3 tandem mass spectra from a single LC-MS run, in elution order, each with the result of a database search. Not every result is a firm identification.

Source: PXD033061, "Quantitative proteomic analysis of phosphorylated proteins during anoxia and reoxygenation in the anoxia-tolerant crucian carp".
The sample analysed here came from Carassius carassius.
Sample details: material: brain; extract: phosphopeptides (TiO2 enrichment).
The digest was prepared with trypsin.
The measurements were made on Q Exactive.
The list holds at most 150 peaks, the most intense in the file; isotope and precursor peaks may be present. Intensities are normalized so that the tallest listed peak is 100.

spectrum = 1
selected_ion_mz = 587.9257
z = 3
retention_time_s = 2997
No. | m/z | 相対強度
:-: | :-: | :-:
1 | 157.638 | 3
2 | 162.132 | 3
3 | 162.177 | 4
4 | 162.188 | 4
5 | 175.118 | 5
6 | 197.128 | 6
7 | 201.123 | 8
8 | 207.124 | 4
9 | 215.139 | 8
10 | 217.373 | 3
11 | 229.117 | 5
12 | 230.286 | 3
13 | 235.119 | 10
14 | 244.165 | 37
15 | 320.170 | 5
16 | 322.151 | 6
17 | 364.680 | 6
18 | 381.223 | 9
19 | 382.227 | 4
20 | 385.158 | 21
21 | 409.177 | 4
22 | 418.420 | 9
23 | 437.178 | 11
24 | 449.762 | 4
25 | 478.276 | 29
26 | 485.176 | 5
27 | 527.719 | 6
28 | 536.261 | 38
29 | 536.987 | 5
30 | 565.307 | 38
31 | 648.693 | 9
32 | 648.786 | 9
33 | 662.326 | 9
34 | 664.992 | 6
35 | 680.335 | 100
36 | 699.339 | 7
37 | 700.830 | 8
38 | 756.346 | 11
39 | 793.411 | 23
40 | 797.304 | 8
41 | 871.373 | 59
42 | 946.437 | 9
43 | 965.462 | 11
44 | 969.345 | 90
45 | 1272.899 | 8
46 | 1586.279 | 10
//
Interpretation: YRS[+79.9663]FYGDLDSPHPK
Estimated probability: 99%
Runners-up: none
Identified fragments: 244.165 -> y2 | 381.223 -> y3 | 478.276 -> y4 | 565.307 -> y5 | 680.335 -> y6 | 793.411 -> y7 | 965.462 -> y9 | 320.170 -> b2 | 797.304 -> b5 | 969.345 -> b7 | 485.176 -> b7++ | 662.326 -> y6-H2O | 536.261 -> b4-H3PO4 | 756.346 -> b6-H3PO4 | 871.373 -> b7-H3PO4 | 201.123 -> int DL-CO | 207.124 -> int PH-CO | 229.117 -> int DL | 235.119 -> int PH | 322.151 -> int SPH | 437.178 -> int DSPH | 382.227 -> y3 isotope

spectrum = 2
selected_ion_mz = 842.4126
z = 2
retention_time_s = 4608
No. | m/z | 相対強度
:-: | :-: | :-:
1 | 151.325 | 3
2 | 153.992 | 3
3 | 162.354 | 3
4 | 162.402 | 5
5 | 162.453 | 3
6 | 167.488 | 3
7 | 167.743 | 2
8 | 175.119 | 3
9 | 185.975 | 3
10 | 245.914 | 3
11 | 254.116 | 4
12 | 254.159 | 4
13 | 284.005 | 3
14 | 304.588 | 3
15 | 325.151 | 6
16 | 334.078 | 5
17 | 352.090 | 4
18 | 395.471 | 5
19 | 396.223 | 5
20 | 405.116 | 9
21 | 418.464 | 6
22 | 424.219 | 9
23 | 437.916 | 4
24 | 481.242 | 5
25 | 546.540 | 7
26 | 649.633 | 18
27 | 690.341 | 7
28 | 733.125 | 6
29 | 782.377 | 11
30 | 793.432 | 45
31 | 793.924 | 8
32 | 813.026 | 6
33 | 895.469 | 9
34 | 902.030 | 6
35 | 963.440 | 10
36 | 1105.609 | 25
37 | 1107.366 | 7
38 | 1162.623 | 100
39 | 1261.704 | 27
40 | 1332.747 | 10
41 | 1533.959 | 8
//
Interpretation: S[+79.9663]PSAVGPILTSSSATTK
Estimated probability: 90%
Runners-up: none
Identified fragments: 782.377 -> y8 | 895.469 -> y9 | 1105.609 -> y11 | 1162.623 -> y12 | 1261.704 -> y13 | 1332.747 -> y14 | 352.090 -> b3 | 254.116 -> b3-H3PO4 | 334.078 -> b3-H2O | 325.151 -> b4-H3PO4 | 405.116 -> b4-H2O | 424.219 -> b5-H3PO4 | 481.242 -> b6-H3PO4 | 793.432 -> precursor-H3PO4++

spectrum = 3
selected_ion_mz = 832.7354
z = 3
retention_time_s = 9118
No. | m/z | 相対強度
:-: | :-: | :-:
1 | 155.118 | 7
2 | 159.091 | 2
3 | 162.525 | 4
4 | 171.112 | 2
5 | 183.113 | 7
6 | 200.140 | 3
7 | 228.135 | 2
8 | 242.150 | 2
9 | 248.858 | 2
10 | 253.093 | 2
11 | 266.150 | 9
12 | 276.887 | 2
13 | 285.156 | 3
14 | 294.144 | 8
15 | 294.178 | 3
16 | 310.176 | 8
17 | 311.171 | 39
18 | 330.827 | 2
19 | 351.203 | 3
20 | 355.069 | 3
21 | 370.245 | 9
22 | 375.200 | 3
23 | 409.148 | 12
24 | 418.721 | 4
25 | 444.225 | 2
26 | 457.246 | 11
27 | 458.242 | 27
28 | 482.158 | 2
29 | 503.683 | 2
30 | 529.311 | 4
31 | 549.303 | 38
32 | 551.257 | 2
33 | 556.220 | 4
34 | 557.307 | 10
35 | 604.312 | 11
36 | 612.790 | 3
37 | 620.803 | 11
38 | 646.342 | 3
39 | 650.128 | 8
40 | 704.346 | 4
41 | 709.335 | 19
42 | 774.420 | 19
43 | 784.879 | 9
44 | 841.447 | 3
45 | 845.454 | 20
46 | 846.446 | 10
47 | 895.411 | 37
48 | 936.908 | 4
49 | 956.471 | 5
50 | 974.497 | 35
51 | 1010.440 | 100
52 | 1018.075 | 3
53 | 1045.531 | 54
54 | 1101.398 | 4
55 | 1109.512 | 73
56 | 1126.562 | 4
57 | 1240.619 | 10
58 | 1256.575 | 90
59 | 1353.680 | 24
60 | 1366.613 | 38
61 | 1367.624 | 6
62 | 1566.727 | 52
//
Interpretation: GLGGIKPSMS[+79.9663]DTNLAEAGLFFYK
Estimated probability: 55%
Runners-up: GLGGIKPS[+79.9663]MSDTNLAEAGLFFYK (25%); GLGGIKPSMSDT[+79.9663]NLAEAGLFFYK (20%)
Too few site-determining ions to place the modification firmly.
Identified fragments, assuming the first: 310.176 -> y2 | 457.246 -> y3 | 604.312 -> y4 | 774.420 -> y6 | 845.454 -> y7 | 974.497 -> y8 | 1045.531 -> y9 | 171.112 -> b2 | 228.135 -> b3 | 285.156 -> b4 | 294.144 -> y4-NH3++ | 1126.562 -> b12-H3PO4 | 620.803 -> b13-H3PO4++ | 1353.680 -> b14-H3PO4 | 200.140 -> a3 | 242.150 -> int AGL | 444.225 -> int KPSM